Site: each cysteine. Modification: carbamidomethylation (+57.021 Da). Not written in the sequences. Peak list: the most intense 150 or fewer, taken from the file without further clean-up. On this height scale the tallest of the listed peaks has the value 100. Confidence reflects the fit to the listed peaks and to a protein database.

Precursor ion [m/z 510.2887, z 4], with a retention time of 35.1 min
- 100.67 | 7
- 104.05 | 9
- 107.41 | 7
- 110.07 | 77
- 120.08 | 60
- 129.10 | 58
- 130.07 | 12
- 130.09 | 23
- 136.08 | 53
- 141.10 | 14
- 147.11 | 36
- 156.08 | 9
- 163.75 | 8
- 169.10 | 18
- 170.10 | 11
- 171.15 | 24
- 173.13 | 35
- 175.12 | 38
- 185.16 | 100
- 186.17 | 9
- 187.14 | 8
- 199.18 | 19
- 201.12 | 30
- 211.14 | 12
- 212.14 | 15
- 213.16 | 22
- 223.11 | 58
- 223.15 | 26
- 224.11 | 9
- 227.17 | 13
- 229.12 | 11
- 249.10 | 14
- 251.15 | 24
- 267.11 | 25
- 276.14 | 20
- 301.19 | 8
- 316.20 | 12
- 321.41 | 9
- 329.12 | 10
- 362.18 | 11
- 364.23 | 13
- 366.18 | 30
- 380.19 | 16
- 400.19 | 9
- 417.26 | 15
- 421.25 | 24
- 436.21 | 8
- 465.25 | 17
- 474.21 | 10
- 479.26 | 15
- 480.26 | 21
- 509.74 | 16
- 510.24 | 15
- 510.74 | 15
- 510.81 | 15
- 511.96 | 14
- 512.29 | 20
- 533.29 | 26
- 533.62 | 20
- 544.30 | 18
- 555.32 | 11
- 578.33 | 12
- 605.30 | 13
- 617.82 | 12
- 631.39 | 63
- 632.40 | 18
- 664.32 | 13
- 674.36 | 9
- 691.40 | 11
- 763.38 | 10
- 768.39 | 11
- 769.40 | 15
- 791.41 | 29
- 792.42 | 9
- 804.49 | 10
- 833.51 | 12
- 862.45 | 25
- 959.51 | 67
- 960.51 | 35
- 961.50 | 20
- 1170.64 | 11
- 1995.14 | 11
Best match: IVVEHIIM(+15.99)KPACPLFVR
ID confidence: 99%
Close rivals: n/a
Chemical formula: C94H156N24O22S2; Intensity explained: 62%; From protein: Transmembrane protein 33 (TMEM33, P57088); Protein's organism: Homo sapiens; Residues whose order the peaks leave open: I1-V2, V3-E4, P13-L14, F15-V16
Fragment matches:
  104.05 imm(M)
  110.07 imm(H)
  120.08 imm(F)
  141.10 PA-CO internal
  169.10 PA internal
  175.12 y1
  185.16 a2
  186.17 a2 isotope
  199.18 II-CO internal
  201.12 VE-CO internal
  211.14 PL internal
  213.16 b2
  223.15 HI-CO internal
  227.17 II internal
  229.12 VE internal
  249.10 EH-H2O internal
  251.15 HI internal
  267.11 EH internal
  276.14 M(+15.99)K internal
  316.20 y5++
  329.12 PAC internal
  364.23 HII internal
  366.18 VEH internal
  380.19 EHI internal
  421.25 y3
  465.25 VVEH internal
  479.26 VEHI internal
  480.26 y8++
  533.29 y13+++
  533.62 y13+++ isotope
  544.30 y9++
  578.33 b5
  617.82 y10++
  631.39 y5
  632.40 y5 isotope
  674.36 y11++
  691.40 b6
  791.41 y6
  804.49 b7
  862.45 y7
  959.51 y8
  960.51 y8 isotope
  1170.64 y10-CH4SO

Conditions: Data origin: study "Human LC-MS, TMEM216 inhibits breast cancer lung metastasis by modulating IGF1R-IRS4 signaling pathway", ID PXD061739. Sample: Homo sapiens. Conditions of this sample: strain: 293FT; material: cells; genotype: Flag-TMEM216 expression; treatment: Flag pull-down, bait TMEM216; extract: anti-Flag affinity eluate, SDS-PAGE gel band. Digestion protease: trypsin. Fragment spectra were generated by HCD and measured on Q Exactive.